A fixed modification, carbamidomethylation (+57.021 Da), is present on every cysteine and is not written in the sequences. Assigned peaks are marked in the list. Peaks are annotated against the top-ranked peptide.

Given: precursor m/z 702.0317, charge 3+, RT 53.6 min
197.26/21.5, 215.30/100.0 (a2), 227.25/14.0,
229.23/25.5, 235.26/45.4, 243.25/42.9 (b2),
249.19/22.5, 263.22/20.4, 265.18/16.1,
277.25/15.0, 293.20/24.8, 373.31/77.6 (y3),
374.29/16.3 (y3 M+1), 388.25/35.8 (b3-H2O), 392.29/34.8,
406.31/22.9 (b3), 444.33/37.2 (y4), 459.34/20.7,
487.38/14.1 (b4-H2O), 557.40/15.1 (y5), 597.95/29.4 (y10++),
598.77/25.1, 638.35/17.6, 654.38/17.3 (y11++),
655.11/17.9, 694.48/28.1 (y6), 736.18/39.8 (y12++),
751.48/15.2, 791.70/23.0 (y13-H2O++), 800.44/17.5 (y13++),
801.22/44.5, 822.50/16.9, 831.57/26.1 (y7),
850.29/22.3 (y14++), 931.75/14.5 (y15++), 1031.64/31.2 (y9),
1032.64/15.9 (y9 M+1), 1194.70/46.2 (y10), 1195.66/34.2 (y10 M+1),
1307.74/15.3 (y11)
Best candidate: ELYVEYIYSLHHIAPEK
Estimated probability: 0.99
Alternatives: none found
Theoretical neutral mass: 2103.0677 Da
Precursor error: +2.6 ppm
Share of listed intensity explained: 64%
From protein: Paraflagellar rod protein (Tb03.5L5.480, Q580U4)
Protein positions: 1170-1186
Organism: Trypanosoma brucei
Order not fixed by the main ion series: E1-L2, S9-L10, P15-K17

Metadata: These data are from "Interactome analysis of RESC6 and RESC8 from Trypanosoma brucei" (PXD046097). This sample is of Trypanosoma brucei origin. Sample conditions: strain: procyclic form 29-13; material: mitochondrial extract; extract: streptavidin pulldown of biotinylated proteins; genotype: RESC6-TurboID, RESC14 RNAi. Enzymatic digestion was performed using trypsin. Mass spectrometer: Orbitrap Fusion Lumos. Fragmentation method: HCD. Expect fragment mass errors of up to 0.5 m/z.